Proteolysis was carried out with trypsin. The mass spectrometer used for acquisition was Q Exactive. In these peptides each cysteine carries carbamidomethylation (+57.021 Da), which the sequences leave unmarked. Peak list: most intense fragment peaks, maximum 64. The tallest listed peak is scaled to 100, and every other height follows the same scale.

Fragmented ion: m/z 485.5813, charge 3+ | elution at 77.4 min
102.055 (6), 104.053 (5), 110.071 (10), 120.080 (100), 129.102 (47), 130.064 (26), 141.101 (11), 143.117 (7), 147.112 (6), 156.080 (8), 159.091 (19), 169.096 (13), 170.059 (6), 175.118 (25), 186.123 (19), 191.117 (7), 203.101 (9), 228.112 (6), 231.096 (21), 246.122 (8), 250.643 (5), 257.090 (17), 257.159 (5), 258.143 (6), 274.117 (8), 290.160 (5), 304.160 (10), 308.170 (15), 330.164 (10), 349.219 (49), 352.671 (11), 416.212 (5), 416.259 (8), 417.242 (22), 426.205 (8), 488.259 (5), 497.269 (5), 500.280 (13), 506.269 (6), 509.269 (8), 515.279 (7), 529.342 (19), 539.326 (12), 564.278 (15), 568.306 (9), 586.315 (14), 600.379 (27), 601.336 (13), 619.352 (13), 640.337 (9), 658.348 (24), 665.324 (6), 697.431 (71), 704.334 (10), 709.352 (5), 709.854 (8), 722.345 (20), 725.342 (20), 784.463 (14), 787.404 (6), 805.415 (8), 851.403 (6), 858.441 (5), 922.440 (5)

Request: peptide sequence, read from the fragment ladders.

The precursor is at m/z 485.5813, its charge is 3+, and its neutral mass is 1453.722 Da.

y ions read from the C-terminal end; the starting point is water plus a proton (19.018):
y1 175.118: +156.100 = R
y2 304.160: +129.042 = E
y3 417.242: +113.082 = L/I
y4 564.278: +147.036 = M(+15.99)
y5 665.324: +101.046 = T
y6 722.345: +57.021 = G
From the last y ion to the intact peptide (MH+): 732.38 = an open gap

b fragments, read from the N-terminus, starting with one proton (1.007):
b2 186.123: +185.116 = a gap that may be G + K (this step gives no order)
b4 416.212: +230.089 = a gap that may be E + T, or M + V (this step gives no order)
b5 515.279: +99.067 = V
b6 586.315: +71.036 = A

From b 586.315, y 722.345 and the neutral mass: 147.08 = F

What the steps support is <gap 185.116><gap 230.089>VAFGTM(ox)LER; they leave the rest open. I and L are not distinguished.

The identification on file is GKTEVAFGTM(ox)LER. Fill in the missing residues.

GK accounts for the 185.116 gap (calc. 185.116).
TE accounts for the 230.089 gap (calc. 230.090).
Total: 1453.724 Da calculated, 1453.722 Da from the precursor.

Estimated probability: 0.99
Peak annotations:
ion	m/z
imm E	102.06
imm M	104.05
imm F	120.08
b2-NH3	169.10
y1	175.12
b2	186.12
b5++	258.14
y2	304.16
internal TEV	330.16
y6-H2O++	352.67
b4	416.21
y3	417.24
y7-H2O++	426.21
b5-H2O	497.27
y4-CH4SO	500.28
b5	515.28
y4	564.28
b6-H2O	568.31
b6	586.32
y6-CH4SO	658.35
y5	665.32
y6-H2O	704.33
y6	722.35
y7-CH4SO	805.42
y7-H2O	851.40
y8-H2O	922.44